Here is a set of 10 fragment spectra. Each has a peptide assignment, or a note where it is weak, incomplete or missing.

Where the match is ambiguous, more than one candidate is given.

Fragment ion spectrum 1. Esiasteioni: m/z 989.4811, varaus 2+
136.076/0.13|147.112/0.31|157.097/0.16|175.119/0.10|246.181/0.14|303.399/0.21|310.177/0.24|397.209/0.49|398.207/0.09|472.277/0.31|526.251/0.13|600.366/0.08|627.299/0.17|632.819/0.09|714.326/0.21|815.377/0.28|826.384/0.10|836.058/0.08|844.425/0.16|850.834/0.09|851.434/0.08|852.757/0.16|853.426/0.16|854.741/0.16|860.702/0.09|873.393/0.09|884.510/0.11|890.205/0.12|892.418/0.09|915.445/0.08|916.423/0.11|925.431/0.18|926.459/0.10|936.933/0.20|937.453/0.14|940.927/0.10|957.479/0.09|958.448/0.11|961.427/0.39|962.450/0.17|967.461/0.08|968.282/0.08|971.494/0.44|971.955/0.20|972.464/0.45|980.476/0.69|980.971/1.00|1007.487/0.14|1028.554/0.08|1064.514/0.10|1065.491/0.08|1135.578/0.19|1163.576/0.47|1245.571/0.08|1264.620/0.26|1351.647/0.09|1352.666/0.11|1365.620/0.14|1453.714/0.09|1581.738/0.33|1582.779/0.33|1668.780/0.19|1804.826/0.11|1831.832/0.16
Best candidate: GSGLGAR(+14.02)GSSYGVTSTESYK, 0.80
Observed mass: 1976.948 Da
Identified fragments:
immonium Y 136.08
y1+ 147.11
internal GV 157.10
y2+ 310.18
y3+ 397.21
y4+ 526.25
y5+ 627.30
b14++ 632.82
y6+ 714.33
y7+ 815.38
b18-NH3++ 826.38
b10+ 844.43
b19++ 916.42
precursor-H2O++ 980.48
precursor-NH3++ 980.97
b11+ 1007.49
b12+ 1064.51
a13+ 1135.58
b13+ 1163.58
b14+ 1264.62
b15+ 1351.65
y13+ 1365.62
b17+ 1581.74
b18+ 1668.78
b19+ 1831.83

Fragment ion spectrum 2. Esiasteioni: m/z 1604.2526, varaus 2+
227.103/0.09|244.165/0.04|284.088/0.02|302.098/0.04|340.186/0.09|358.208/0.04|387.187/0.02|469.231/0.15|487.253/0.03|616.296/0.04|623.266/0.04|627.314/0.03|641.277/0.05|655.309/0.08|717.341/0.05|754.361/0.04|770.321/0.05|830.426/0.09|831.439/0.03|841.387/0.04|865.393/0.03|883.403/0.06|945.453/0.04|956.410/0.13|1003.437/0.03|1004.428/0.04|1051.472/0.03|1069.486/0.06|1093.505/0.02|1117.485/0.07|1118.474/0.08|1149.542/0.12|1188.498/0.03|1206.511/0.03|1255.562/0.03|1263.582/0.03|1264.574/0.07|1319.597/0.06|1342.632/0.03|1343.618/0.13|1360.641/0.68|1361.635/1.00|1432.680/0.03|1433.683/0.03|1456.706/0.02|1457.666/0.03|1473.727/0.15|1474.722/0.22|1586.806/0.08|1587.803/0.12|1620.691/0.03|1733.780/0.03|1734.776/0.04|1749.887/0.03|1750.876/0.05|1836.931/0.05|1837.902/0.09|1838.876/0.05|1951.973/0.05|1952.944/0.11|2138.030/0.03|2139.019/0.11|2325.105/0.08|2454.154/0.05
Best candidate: EGDIPEIEWWDSYIIPN(+0.98)GFDLTEENPK, 0.55 / EGDIPEIEWWDSYIIPNGFDLTEENPK via the M+1 peak, 0.10
Observed mass: 3206.491 Da
Identified fragments for the leading candidate:
internal PE 227.10
y2+ 244.17
b3-H2O+ 284.09
b3+ 302.10
internal IPE 340.19
y3+ 358.21
internal PEIE 469.23
y4+ 487.25
y5+ 616.30
b6-H2O+ 623.27
b6+ 641.28
internal PEIEW 655.31
y6+ 717.34
b7+ 754.36
y7+ 830.43
internal PEIEWW 841.39
b8-H2O+ 865.39
b8+ 883.40
y8+ 945.45
b9-H2O+ 1051.47
b9+ 1069.49
y10+ 1149.54
b10+ 1255.56
y11+ 1264.57
y12-H2O+ 1343.62
y12+ 1361.64
y13-H2O+ 1456.71
y13-NH3+ 1457.67
y13+ 1474.72
y14+ 1587.80
b13+ 1620.69
b14+ 1733.78
b14+ isotope 1734.78
y15+ 1750.88
y16+ 1837.90
y17+ 1952.94
y18+ 2139.02
y19+ 2325.11
y20+ 2454.15

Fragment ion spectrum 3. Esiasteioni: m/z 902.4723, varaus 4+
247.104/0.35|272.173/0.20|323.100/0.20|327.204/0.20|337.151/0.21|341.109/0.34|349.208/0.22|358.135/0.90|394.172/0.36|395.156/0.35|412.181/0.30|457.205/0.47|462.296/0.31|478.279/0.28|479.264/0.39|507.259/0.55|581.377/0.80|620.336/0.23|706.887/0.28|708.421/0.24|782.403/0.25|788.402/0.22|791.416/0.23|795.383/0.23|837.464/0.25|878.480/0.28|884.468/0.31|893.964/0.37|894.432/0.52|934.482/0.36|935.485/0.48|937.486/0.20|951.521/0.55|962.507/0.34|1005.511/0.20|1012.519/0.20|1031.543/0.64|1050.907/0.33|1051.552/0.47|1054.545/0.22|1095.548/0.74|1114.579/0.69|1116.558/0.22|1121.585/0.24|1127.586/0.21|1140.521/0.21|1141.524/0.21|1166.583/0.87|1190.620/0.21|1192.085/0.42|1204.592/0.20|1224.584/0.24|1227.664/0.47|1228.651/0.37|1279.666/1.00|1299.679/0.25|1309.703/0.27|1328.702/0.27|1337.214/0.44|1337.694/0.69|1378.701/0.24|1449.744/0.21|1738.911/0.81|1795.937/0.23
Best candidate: no reliable match
Observed mass: 3605.860 Da

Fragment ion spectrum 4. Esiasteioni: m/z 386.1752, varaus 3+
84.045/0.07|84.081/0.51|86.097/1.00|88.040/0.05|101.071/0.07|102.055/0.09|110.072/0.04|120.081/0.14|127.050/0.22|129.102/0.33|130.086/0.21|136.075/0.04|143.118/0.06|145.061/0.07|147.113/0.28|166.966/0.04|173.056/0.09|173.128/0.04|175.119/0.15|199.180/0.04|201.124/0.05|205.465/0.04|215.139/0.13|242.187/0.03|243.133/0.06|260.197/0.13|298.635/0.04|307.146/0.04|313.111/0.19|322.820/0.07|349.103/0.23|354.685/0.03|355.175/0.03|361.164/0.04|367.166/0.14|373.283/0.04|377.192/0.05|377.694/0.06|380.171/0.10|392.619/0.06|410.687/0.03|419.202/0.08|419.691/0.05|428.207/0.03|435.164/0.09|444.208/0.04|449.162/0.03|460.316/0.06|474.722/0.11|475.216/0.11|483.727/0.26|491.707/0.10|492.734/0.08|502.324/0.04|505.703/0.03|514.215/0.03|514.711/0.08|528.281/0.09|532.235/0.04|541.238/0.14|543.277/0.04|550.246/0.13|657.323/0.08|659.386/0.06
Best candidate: GDEELDSLIK and a calcium ion in place of two protons (+37.947 Da), position not fixed by the fragments, 0.90
Observed mass: 1155.504 Da
Identified fragments:
immonium E-H2O 84.05
immonium K-NH3 84.08
immonium L/I 86.10
immonium D 88.04
immonium E 102.06
y1-H2O+ 129.10
y1-NH3+ 130.09
a2+ 145.06
y1+ 147.11
b2+ 173.06
internal SL-CO 173.13
internal SL 201.12
internal EL-CO 215.14
y2-H2O+ 242.19
internal EL 243.13
y2+ 260.20
y5-NH3++ 298.64
y5++ 307.15
y6-H2O++ 354.69
y6-NH3++ 355.18
y9+++ 367.17
y3+ 373.28
precursor-H2O+++ 380.17
y7-H2O++ 419.20
y7-NH3++ 419.69
y7++ 428.21
y4+ 460.32
y8-H2O++ 483.73
y8++ 492.73
y9-H2O++ 541.24
y9++ 550.25

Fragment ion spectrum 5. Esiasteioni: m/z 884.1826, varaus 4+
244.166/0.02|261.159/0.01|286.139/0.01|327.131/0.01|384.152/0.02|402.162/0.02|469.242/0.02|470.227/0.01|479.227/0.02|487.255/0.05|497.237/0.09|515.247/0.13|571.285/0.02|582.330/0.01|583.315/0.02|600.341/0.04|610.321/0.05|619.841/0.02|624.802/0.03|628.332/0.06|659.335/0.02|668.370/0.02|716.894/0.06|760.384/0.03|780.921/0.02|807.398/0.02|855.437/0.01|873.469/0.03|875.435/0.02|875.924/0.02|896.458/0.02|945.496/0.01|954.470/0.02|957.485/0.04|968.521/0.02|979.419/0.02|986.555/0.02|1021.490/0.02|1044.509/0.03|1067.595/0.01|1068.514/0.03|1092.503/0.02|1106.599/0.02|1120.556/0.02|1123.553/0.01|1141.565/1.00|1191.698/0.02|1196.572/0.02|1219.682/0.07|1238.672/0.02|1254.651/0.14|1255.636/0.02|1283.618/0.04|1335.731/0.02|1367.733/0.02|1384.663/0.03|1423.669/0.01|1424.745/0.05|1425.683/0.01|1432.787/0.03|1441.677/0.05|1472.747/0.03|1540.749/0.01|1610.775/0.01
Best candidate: IFTSLEPEHDLNDVC(+71.04)LYPNSGMLLTANETPK via the M+1 peak, 0.85
Modified residues: propionamide on C15; Explained intensity: 6%; Observed mass: 3532.701 Da (M+1 peak); Residues whose order the peaks leave open: I1-F2, T3-V14, C15-Y17, P18-M22, A26-T29, P30-K31
Identified fragments:
y2+ 244.17
b2+ 261.16
y5-NH3++ 286.14
y6+ 659.34
y7+ 760.38
y8+ 873.47
y9+ 986.56
y14+ 1472.75
b14+ 1610.78

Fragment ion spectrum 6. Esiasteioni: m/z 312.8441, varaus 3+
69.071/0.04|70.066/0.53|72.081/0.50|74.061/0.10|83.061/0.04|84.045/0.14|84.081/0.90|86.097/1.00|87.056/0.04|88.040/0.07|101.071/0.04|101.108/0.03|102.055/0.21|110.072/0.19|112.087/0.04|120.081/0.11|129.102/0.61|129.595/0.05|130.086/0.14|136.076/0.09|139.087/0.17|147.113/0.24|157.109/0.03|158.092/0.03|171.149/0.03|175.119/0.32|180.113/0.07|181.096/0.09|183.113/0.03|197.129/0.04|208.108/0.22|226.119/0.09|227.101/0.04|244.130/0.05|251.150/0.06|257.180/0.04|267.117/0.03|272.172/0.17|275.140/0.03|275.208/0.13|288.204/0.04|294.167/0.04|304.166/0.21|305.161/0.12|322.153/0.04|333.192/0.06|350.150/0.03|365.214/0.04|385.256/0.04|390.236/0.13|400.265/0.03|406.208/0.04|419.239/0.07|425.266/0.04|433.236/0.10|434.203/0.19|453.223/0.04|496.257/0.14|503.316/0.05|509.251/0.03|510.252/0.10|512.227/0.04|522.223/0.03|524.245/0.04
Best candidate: QPPE(-18.01)IDKK, 0.85
Modified residues: dehydration on E4; Mass error: +3.0 ppm; Explained intensity: 57%; Observed mass: 935.510 Da; Residues whose order the peaks leave open: Q1-P2, P3-E4
Identified fragments:
immonium P 70.07
y1++ 74.06
immonium Q-NH3 84.05
immonium K-NH3 84.08
immonium L/I 86.10
immonium D 88.04
a1+ 101.07
immonium K 101.11
y1-H2O+ 129.10
y2-NH3++ 129.60
y1-NH3+ 130.09
y1+ 147.11
b2-H2O+ 208.11
b2+ 226.12
y2+ 275.21
b3-H2O+ 305.16
y3+ 390.24
a4+ 406.21
b4+ 434.20
y4+ 503.32

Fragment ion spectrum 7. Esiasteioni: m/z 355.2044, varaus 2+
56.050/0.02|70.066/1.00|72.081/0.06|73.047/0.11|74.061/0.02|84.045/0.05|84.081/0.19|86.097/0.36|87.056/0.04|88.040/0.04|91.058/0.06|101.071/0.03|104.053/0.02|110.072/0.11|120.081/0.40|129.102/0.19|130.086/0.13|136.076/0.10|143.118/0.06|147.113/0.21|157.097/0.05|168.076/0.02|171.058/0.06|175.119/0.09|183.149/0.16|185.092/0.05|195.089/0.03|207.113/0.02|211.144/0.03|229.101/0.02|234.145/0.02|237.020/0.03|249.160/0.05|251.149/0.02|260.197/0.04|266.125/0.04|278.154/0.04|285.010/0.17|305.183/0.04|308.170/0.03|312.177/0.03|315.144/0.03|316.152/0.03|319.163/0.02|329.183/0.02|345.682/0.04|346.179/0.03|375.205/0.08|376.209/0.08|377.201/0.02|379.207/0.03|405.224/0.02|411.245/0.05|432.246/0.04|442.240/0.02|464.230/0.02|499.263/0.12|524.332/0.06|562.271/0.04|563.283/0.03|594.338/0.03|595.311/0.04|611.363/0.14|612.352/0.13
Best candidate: PLGHASK, 0.99
Modified residues: none; Mass error: +3.3 ppm; Explained intensity: 54%; Observed mass: 708.394 Da; Residues whose order the peaks leave open: none
Identified fragments:
immonium P 70.07
immonium K-NH3 84.08
immonium L/I 86.10
immonium H 110.07
y1-H2O+ 129.10
y1-NH3+ 130.09
y1+ 147.11
a2+ 183.15
internal GH 195.09
b2+ 211.14
y2+ 234.15
internal GHA 266.13
y3+ 305.18
internal LGH 308.17
internal LGHA 379.21
b4+ 405.22
y4+ 442.24
y5+ 499.26
y6-H2O+ 594.34
y6+ 612.35

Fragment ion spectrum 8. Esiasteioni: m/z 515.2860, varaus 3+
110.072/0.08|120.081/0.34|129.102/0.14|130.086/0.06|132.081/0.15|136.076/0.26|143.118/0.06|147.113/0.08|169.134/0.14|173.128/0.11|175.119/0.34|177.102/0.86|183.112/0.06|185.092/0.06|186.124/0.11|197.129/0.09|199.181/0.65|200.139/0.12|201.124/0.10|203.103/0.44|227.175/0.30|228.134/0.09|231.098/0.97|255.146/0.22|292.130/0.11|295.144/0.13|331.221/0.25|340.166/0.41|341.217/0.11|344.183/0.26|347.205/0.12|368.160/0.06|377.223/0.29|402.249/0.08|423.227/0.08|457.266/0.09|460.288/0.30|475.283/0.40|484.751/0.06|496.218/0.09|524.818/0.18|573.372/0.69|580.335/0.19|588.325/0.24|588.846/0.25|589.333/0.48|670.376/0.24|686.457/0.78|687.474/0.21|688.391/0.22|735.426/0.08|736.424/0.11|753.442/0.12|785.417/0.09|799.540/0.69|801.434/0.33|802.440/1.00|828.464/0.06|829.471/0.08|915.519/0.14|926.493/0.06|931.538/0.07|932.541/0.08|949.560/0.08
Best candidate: (+57.02)-FYQVPVPLPDRR, 0.85
Modified residues: carbamidomethylation on the N-terminus; Mass error: +3.5 ppm; Explained intensity: 31%; Observed mass: 1542.836 Da; Residues whose order the peaks leave open: P5-V6, P7-D10
Identified fragments:
immonium F 120.08
immonium Y 136.08
y1+ 175.12
a1+ 177.10
y2+ 331.22
a2+ 340.17
b2+ 368.16
y6++ 377.22
internal PLPD 423.23
y8++ 475.28
b3+ 496.22
y9++ 524.82
y10-NH3++ 580.34
y10++ 588.85
y11++ 670.38
y6-H2O+ 735.43
y6+ 753.44
y8-H2O+ 931.54
y8-NH3+ 932.54
y8+ 949.56

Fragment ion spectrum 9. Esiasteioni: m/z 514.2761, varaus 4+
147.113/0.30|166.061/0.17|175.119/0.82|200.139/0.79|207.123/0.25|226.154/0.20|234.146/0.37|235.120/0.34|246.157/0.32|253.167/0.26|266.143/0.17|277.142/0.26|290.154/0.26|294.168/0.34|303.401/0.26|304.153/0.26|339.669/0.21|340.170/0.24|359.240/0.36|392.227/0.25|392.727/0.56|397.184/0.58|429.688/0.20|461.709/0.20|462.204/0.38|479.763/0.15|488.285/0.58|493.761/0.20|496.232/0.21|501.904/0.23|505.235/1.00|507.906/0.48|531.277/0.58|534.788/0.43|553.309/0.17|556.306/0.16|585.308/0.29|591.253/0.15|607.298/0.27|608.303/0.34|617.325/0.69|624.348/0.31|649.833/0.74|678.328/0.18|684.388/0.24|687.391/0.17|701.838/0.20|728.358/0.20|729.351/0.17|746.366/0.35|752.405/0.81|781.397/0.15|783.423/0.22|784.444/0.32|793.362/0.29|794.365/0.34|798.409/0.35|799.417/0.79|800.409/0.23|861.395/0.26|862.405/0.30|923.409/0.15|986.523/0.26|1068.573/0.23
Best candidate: (+57.02)-LRPEAQPHPSAGPKPAESK, 0.25
Observed mass: 2053.075 Da
Identified fragments:
y1+ 147.11
y2+ 234.15
y5++ 266.14
b8++ 493.76
y5+ 531.28
y11++ 534.79
b4+ 553.31
b5+ 624.35
b12++ 649.83
b6+ 752.41
b8+ 986.52
y11+ 1068.57

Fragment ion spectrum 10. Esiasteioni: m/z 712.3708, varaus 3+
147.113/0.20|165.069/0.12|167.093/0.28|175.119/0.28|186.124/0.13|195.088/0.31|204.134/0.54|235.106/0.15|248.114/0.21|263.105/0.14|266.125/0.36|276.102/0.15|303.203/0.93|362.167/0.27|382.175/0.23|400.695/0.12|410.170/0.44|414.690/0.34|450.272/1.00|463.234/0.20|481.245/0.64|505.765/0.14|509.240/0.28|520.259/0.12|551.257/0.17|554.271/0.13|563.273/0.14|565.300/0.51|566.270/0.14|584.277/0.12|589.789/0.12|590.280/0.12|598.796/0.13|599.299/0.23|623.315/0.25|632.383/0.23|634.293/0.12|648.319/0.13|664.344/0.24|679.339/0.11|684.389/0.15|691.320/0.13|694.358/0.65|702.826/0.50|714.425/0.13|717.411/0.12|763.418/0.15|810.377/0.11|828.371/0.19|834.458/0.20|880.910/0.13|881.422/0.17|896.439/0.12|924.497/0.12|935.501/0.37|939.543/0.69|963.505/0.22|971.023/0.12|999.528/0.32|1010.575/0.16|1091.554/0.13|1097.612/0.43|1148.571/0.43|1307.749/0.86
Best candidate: not identified
Observed mass: 2134.091 Da

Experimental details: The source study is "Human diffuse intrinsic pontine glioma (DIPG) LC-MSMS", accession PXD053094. In terms of species, the sample is from Homo sapiens. Conditions of this sample: material: anti-Flag immunoprecipitate from whole-cell lysate; extract: Flag affinity pull-down, SDS-PAGE gel bands. Digestion of the proteins employed trypsin. Recorded with HCD fragmentation (instrument: Q Exactive HF).